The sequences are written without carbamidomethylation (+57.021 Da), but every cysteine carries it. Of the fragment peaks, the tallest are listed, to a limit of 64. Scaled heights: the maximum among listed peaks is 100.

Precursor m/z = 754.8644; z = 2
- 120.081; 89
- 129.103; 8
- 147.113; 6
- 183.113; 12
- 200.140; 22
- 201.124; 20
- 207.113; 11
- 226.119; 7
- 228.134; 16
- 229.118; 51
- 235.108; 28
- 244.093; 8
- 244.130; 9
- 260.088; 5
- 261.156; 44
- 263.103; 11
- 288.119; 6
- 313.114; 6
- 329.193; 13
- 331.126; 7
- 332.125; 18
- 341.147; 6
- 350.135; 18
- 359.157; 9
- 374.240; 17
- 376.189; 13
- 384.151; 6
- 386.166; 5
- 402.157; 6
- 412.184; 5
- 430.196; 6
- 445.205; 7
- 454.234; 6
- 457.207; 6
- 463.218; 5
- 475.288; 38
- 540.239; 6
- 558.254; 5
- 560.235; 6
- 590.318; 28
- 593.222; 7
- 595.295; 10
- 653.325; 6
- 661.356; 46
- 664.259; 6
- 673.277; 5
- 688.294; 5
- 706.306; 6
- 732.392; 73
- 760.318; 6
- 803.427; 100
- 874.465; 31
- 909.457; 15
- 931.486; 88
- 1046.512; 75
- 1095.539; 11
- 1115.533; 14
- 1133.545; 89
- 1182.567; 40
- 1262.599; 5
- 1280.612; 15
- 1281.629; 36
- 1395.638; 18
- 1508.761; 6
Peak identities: 147.113 y1 +K | 261.156 y2 +N | 374.240 y3 +I | 475.288 y4 +T | 590.318 y5 +D | 661.356 y6 +A | 732.392 y7 +A | 803.427 y8 +A | 874.465 y9 +A | 931.486 y10 +G | 1046.512 y11 +N(deam) | 1133.545 y12 +S | 1280.612 y13 +F | 1395.638 y14 +D | 229.118 b2 +LD | 376.189 b3 +F | 463.218 b4 +S | 706.306 b7 +N(deam)GA | 129.103 y1-H2O | 244.130 y2-NH3 | 1115.533 y12-H2O | 1262.599 y13-H2O | 445.205 b4-H2O | 560.235 b5-H2O | 688.294 b7-H2O | 760.318 b8-NH3 | 201.124 a2 | 200.140 int. IN-CO | 207.113 int. FS-CO | 228.134 int. IN | 235.108 int. FS | 244.093 int. N(deam)GA | 260.088 int. SN(deam)G | 263.103 int. DF | 288.119 int. ADT | 331.126 int. SN(deam)GA | 332.125 int. DFS-H2O | 350.135 int. DFS | 359.157 int. AADT | 120.081 immonium F
Assignment: LDFSN(deam)GAAAADTINK - secure, 99%
Mods: deamidation on N5; Precursor error: -0.8 ppm; Backbone bonds with an ion: 14 of 14; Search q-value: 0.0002; Protein match: Antichymotrypsin-2-like isoform X1 (LOC113492637, A0A7E5VCJ0); Protein positions: 159-173; Species: Trichoplusia ni; Observed mass: 1507.714 Da; Residues whose order the peaks leave open: none

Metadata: The study's record names Spodoptera frugiperda and Trichoplusia ni. Experimental condition: strain: High Five; material: cells; extract: tryptic peptides, high pH reversed-phase prefractionated; method: MaxQuant Andromeda peak list, HCD FTMS. The protein sample was treated with trypsin for digestion. The peak lists were processed by MaxQuant, which moves fragments of known charge to their 1+ m/z.